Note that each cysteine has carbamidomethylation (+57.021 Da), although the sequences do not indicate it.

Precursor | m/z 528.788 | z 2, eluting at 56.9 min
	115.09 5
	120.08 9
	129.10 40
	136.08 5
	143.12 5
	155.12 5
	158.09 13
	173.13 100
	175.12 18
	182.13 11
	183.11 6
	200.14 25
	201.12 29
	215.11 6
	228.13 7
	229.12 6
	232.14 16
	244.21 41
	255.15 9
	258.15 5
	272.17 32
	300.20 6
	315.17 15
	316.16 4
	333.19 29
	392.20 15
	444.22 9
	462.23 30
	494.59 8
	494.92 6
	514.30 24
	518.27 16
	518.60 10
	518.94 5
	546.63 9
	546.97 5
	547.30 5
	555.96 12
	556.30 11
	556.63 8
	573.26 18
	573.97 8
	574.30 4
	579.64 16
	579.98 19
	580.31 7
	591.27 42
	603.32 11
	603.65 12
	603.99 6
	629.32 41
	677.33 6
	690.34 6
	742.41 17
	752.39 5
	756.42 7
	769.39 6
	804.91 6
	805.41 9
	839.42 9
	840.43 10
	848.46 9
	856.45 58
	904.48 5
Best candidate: SINIDLEPR
P(correct): 99%
Modifications: none; Chemical formula: C45H77N13O16; Protein: Tubulin gamma chain (G-TUB, P54401); Location: 63-71; Observed mass: 1055.561 Da; Residues the ladder does not order: S1-I2, L6-E7
Explained peaks:
ion	m/z
y1	175.12
y2	272.17
y4	514.30
y5	629.32
y6	742.41
y7	856.45
b2	201.12
b3	315.17
y1-17	158.09
y2-17	255.15
y7-17	839.42
b2-18	183.11
a2	173.13
y7-17 isotope	840.43

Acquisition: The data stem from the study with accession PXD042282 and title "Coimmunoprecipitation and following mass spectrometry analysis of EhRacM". Sample origin: Entamoeba histolytica HM-1:IMSS. Sample conditions: strain: HM-1:IMSS; material: trophozoites; genotype: HA-EhRacM overexpression; treatment: DSP crosslinking; medium: BIS medium; extract: anti-HA co-immunoprecipitation eluate. Digest: trypsin. Acquisition was done on Orbitrap Fusion Lumos.